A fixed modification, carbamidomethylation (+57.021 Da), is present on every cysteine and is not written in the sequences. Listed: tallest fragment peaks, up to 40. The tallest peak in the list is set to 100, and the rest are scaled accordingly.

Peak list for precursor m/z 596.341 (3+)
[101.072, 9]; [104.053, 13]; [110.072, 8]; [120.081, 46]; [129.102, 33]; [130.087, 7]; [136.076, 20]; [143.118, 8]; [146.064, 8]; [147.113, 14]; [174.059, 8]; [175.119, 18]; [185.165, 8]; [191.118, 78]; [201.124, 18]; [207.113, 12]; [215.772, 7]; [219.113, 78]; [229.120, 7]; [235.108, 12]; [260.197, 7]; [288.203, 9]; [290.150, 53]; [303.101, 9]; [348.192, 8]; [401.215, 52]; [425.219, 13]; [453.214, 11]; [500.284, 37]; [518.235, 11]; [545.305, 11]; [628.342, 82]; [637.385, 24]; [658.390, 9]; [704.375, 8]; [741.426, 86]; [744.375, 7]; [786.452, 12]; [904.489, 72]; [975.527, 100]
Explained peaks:
- 101.072: Imm-Q
- 175.119: y1
- 288.203: y2
- 545.305: y4
- 658.390: y5
- 786.452: y7
Sequence: SKLQGLSVSTGALEQIR
Confidence: 0.90
Modified residues: none; Bond coverage: 5 of 16; Source protein: Laminin subunit alpha-3 (Lama3, Q61789); Residues: 1842-1858; Species: Mus musculus; Observed mass: 1786.001 Da; Order taken from the database: S1-T10, G11-A12, E14-Q15
Likely interfering peptide: AFAYLQVPER (2+), giving b2 219.113, b3 290.150, y3 401.215, b4 453.214, y4 500.284, y5 628.342, y6 741.426, y7 904.489, y8 975.527

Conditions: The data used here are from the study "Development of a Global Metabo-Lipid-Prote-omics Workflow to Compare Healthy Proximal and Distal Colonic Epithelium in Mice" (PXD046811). In terms of species, the sample is from Mus musculus. Sample details: genotype: wild type; health: healthy. The protease used was trypsin. Mass spectrometer: Q Exactive HF-X. Fragmentation method: HCD.